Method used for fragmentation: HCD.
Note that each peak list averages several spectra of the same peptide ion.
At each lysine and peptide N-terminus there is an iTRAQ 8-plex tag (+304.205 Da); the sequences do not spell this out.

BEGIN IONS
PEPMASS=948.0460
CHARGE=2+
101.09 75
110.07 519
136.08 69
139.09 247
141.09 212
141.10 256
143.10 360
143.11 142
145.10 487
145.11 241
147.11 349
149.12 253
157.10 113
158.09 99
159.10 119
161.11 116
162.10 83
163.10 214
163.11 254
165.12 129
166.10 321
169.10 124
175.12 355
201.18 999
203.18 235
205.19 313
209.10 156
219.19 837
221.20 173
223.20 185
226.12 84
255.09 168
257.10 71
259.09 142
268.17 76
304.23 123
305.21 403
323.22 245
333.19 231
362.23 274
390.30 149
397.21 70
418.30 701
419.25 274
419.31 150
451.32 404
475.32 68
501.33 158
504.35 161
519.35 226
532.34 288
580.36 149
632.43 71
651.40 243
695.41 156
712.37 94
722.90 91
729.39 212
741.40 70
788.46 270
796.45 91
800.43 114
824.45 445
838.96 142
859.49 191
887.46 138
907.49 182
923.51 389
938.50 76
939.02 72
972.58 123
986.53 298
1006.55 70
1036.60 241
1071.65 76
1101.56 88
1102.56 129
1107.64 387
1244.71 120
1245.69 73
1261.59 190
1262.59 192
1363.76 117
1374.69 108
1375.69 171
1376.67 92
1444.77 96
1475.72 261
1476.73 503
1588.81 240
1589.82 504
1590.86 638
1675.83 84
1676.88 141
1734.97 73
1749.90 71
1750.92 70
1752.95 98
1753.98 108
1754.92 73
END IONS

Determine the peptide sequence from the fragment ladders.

Precursor: m/z 948.0460; charge: 2+; neutral mass: 1894.077 Da.

Starting from water plus a proton (19.018), the y series reads from the C-terminus:
y1 451.32: +432.30 = K(+304.21)
y2 580.36: +129.04 = E
y3 651.40: +71.04 = A
y4 788.46: +137.06 = H
y5 859.49: +71.03 = A
y6 972.58: +113.09 = L/I
y7 1071.65: +99.07 = V
y9 1363.76: +292.11 = a gap, perhaps E + Y
From the final y ion to the whole peptide (MH+): 531.32 = a gap, perhaps A + R, or L/I + N, or Q + V, after taking off the terminal +304.21

b series | from N-terminus | start H+ (1.007):
b1 362.23: +361.22 = G with the terminal +304.21
b2 419.25: +57.02 = G
b3 532.34: +113.09 = L/I
b4 695.41: +163.07 = Y
b5 824.45: +129.04 = E
b6 923.51: +99.06 = V
b7 1036.60: +113.09 = L/I
b8 1107.64: +71.04 = A
b9 1244.71: +137.07 = H
b11 1444.77: +200.06 = a gap, perhaps A + E, or C + P
(MH+ - H2O) less the final b ion: 432.30 = K(+304.21)

Record: peptide GGIYEVLAHAEK, matched; mass 1894.077 Da, calculated. The ladders do not distinguish L from I.

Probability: 99%
Assigned peaks: 110.07 Imm-H; 136.08 Imm-Y; 305.21 tag ion; 362.23 b1; 419.25 b2; 451.32 y1; 504.35 a3; 532.34 b3; 580.36 y2; 651.40 y3; 695.41 b4; 722.90 b11++; 788.46 y4; 796.45 a5; 824.45 b5; 859.49 y5; 923.51 b6; 972.58 y6; 1036.60 b7; 1071.65 y7; 1107.64 b8; 1244.71 b9; 1363.76 y9; 1444.77 b11